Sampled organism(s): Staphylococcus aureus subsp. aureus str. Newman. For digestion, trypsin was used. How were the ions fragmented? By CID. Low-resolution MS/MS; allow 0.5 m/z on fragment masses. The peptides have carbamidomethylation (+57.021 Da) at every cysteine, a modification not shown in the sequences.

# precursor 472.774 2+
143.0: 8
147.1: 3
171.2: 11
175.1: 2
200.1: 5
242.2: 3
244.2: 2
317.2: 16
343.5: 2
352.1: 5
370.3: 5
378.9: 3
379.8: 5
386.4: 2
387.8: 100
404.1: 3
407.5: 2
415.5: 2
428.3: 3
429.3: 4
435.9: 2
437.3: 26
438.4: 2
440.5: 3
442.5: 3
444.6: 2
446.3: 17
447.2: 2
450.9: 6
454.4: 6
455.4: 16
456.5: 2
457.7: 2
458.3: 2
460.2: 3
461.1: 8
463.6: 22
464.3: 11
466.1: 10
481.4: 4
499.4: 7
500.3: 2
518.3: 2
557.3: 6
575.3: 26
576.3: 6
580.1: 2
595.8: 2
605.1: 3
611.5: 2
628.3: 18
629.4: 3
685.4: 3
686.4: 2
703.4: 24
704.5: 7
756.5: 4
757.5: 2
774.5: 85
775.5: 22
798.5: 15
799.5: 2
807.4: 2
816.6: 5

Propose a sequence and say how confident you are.
AVAKEEGLK (confidence 99%)

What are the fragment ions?
a(2) 143.0, y(1) 147.1, b(2) 171.2, y(3) 317.2, b(4) 370.3, y(7) 2+ 387.8, y(4)-NH3 429.3, y(8) 2+ 437.3, y(4) 446.3, y(4) M+1 447.2, precursor-H2O 2+ 463.6, b(5)-H2O 481.4, b(5) 499.4, b(5) M+1 500.3, y(5)-H2O 557.3, y(5) 575.3, y(5) M+1 576.3, b(6) 628.3, b(6) M+1 629.4, y(6) 703.4, y(6) M+1 704.5, y(7)-H2O 756.5, y(7) 774.5, y(7) M+1 775.5, b(8) 798.5, b(8) M+1 799.5

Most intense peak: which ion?
The ion at m/z 387.8 is y(7) 2+, corresponding to the last 7 residues (AKEEGLK), charge 2+.